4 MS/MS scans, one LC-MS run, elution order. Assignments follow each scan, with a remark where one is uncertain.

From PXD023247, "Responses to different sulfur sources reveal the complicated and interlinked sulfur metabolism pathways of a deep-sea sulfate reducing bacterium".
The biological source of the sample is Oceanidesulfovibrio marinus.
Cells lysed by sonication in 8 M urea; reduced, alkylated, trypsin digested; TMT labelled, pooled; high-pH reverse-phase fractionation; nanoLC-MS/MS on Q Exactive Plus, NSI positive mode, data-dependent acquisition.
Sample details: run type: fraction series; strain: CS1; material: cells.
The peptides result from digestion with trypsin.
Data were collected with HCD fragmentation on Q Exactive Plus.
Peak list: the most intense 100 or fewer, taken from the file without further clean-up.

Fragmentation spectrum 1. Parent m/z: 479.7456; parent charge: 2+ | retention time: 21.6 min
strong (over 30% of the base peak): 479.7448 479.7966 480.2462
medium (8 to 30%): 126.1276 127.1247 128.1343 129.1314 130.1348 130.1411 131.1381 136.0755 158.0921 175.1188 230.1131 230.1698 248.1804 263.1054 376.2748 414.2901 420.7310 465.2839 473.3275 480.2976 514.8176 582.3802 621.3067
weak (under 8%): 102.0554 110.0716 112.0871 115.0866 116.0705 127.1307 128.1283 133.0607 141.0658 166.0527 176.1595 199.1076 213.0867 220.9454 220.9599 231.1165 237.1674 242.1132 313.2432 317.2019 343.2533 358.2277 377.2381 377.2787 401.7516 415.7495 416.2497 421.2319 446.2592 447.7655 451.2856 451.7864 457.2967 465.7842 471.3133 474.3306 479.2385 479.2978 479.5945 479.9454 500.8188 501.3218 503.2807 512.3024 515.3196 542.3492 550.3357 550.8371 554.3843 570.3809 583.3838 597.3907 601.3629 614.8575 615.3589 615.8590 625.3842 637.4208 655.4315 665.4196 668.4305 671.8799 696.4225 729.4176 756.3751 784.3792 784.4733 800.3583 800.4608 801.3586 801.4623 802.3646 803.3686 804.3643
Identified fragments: none
Putative peptide: no reliable match
Neutral mass: 957.477 Da

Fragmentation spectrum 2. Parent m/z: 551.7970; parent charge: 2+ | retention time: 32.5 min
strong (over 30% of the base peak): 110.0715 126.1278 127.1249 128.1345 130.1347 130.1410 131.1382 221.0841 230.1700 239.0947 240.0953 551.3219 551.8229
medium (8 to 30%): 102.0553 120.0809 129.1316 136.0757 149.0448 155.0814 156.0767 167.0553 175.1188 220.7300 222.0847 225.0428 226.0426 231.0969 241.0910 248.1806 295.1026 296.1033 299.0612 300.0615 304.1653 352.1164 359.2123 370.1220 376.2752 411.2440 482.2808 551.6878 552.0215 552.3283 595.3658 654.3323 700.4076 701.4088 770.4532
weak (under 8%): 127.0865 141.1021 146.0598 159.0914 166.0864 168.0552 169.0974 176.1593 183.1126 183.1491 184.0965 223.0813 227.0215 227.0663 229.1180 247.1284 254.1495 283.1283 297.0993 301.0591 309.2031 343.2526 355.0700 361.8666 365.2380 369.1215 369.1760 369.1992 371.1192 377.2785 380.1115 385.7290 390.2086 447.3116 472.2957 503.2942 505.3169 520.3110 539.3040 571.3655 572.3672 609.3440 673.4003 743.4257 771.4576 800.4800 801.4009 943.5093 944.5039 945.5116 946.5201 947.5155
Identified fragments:
175.1188 y1 +R
343.2526 b1 +[+229.1629]-L
472.2957 b2 +E
102.0553 E immonium
110.0715 H immonium
120.0809 F immonium
230.1700 whole tag
126.1278 reporter
127.1249 reporter
128.1345 reporter
129.1316 reporter
130.1347 reporter
130.1410 reporter
131.1382 reporter
Putative peptide: [+229.1629]-LEHDFGR [0.35]
Neutral mass: 1101.579 Da

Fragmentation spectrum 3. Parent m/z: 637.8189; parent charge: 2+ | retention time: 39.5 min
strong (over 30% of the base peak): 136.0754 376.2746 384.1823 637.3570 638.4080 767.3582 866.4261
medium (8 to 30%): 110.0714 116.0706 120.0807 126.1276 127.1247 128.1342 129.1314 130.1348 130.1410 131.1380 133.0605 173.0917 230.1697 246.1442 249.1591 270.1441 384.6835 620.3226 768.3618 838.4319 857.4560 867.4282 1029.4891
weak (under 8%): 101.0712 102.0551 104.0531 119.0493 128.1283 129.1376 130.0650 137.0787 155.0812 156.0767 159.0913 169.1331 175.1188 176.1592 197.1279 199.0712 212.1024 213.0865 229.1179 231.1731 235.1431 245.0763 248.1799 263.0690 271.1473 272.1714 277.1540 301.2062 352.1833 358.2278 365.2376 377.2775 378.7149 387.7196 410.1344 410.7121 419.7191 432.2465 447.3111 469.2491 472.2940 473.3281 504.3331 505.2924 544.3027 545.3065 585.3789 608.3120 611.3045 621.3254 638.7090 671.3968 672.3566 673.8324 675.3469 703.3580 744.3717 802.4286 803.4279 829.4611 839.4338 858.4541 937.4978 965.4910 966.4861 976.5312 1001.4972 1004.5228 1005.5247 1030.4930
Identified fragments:
133.0605 y1 +N
246.1442 y2 +I
358.2278 b2 +[+229.1629]-GA
505.2924 b3 +F
620.3226 b4 +D
767.3582 b5 +M[+15.9949]
866.4261 b6 +V
1029.4891 b7 +Y
229.1179 y2-NH3
703.3580 b5-CH4SO
802.4286 b6-CH4SO
965.4910 b7-CH4SO
838.4319 a6
1001.4972 a7
249.1591 internal-YI-CO
263.0690 internal-DM[+15.9949]
277.1540 internal-YI
410.1344 internal-FDM[+15.9949]
104.0531 M immonium
120.0807 F immonium
136.0754 Y immonium
230.1697 whole tag
126.1276 reporter
127.1247 reporter
128.1283 reporter
128.1342 reporter
129.1314 reporter
129.1376 reporter
130.1348 reporter
130.1410 reporter
131.1380 reporter
137.0787 Y immonium isotope
231.1731 whole tag isotope
621.3254 b4 isotope
768.3618 b5 isotope
803.4279 b6-CH4SO isotope
839.4338 a6 isotope
867.4282 b6 isotope
966.4861 b7-CH4SO isotope
1030.4930 b7 isotope
Putative peptide: [+229.1629]-GAFDM[+15.9949]VYIN [0.90]
Calculated mass: 1273.6216 Da
Precursor error: +1.3 ppm
Cleavages seen: 7 of 8
Neutral mass: 1273.623 Da
Order not shown by the fragments: G1-A2
Probable co-eluting peptide: [+229.1629]-AEQGELFPGP (2+), giving y1 116.0706, y2 173.0917, y3 270.1441, b5 744.3717, b6 857.4560, b7 1004.5228

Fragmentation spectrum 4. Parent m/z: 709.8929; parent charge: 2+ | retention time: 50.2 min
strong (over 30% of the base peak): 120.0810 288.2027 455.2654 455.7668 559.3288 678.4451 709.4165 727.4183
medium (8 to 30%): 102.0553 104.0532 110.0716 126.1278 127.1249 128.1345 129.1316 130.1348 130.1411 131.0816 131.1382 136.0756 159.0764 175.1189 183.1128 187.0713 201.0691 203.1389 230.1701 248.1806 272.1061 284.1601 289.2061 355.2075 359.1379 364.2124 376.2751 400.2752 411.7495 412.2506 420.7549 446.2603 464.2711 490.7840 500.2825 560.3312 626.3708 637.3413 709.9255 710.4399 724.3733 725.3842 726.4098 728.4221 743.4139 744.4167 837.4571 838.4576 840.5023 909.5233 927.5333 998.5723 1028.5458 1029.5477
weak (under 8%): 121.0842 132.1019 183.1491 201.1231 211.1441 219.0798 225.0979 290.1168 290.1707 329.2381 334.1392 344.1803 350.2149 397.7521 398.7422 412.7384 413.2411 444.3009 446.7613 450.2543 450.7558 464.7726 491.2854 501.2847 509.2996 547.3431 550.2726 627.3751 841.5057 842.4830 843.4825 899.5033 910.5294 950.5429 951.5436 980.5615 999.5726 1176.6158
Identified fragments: none
Putative peptide: no reliable match
Neutral mass: 1417.771 Da